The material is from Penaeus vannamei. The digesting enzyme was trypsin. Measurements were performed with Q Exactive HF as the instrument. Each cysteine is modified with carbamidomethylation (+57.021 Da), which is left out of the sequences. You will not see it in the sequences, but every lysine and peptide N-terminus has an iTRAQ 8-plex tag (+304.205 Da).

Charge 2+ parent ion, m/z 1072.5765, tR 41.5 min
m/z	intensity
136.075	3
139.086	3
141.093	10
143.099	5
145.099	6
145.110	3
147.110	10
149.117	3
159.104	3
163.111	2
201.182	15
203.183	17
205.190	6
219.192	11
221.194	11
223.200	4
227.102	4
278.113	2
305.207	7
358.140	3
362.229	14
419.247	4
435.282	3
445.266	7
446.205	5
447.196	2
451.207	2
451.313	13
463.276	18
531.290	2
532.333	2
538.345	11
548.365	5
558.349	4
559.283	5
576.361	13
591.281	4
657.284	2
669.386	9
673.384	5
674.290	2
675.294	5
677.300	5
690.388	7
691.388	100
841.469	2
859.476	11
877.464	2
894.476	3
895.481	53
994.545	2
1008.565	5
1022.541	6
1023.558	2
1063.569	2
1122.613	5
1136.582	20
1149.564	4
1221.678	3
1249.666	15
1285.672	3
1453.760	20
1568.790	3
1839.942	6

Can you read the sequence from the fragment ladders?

The precursor has m/z 1072.5765 and charge 2+, which gives a neutral mass of 2143.138 Da.

From a start of water plus a proton (19.018), the y ions read from the C-terminal end:
y1 451.313: +432.295 = K(+304.21)
y2 538.345: +87.032 = S
y3 669.386: +131.041 = M
y5 895.481: +226.095 = maybe E + P; order not shown
y6 1008.565: +113.084 = L/I
y7 1122.613: +114.048 = N
y8 1285.672: +163.059 = Y
y10 1453.760: +168.088 = maybe A + P; order not shown
y11 1568.790: +115.030 = D
From the last y ion to the whole peptide (MH+): 575.36 = a stretch of undetermined residues

Take a proton (1.007) as the start and read the b series from the N-terminus:
b1 362.229: +361.222 = G with the terminal +304.21
b2 463.276: +101.047 = T
b3 576.361: +113.085 = L/I
b4 691.388: +115.027 = D
b6 859.476: +168.088 = maybe A + P; order not shown
b7 1022.541: +163.065 = Y
b8 1136.582: +114.041 = N
b9 1249.666: +113.084 = L/I

Putting the steps together: GTLD<168.088>YNL<226.095>MSK. This is not a full sequence. Read L as L or I.

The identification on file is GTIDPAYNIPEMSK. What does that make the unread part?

- PA: calculated 168.090, observed 168.088
- PE: calculated 226.095, observed 226.095
Calculated mass 2143.144 Da; observed 2143.138 Da.

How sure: 99%
Peak assignments: imm(Y) (136.08) | PE internal (227.10) | YN internal (278.11) | PEM internal (358.14) | b1 (362.23) | a2 (435.28) | b2-H2O (445.27) | y1 (451.31) | b2 (463.28) | y2 (538.35) | a3 (548.37) | b3-H2O (558.35) | PAYNI internal (559.28) | b3 (576.36) | y3 (669.39) | b4-H2O (673.38) | b4 (691.39) | b6-H2O (841.47) | b6 (859.48) | y5-H2O (877.46) | y5 (895.48) | a7 (994.55) | y6 (1008.57) | b7 (1022.54) | precursor-H2O++ (1063.57) | y7 (1122.61) | b8 (1136.58) | a9 (1221.68) | b9 (1249.67) | y8 (1285.67) | y10 (1453.76) | y11 (1568.79)